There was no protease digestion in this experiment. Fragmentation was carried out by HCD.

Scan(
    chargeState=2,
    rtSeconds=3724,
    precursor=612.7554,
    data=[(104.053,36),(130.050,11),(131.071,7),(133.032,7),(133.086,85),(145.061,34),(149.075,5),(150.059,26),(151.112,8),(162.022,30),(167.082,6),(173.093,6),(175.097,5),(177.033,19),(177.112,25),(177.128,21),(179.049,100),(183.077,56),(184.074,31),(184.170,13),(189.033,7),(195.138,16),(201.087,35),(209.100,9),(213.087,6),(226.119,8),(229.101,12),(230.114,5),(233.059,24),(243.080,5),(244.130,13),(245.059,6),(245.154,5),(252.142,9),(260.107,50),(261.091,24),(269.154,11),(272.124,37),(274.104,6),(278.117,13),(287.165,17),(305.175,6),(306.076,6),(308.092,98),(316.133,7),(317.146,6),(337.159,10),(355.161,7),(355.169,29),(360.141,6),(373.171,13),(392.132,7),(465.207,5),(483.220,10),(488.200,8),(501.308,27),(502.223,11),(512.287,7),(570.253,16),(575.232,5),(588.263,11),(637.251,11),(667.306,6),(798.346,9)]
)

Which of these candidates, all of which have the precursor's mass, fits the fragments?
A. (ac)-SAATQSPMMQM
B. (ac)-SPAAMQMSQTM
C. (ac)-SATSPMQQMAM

Best fit: A
Number of matched b and y ions: 8 for A, 2 for B and 3 for C.

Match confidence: 99%
Explained peaks: b2-H2O 183.077 | y2-H2O 260.107 | b3 272.124 | Imm-M 104.053 | b2 201.087 | y1 150.059 | y2-NH3 261.091 | b6-H2O 570.253 | b4 373.171 | a3 244.130 | y2 278.117 | b6 588.263 | b1 130.050 | y5 637.251 | b5-H2O 483.220 | b8-H2O 798.346 | PMMQ internal 488.200 | b4-H2O 355.161 | SPM internal 316.133 | y3-NH3 392.132 | a2 173.093 | b7-H2O 667.306 | PMM internal 360.141 | TQS internal 317.146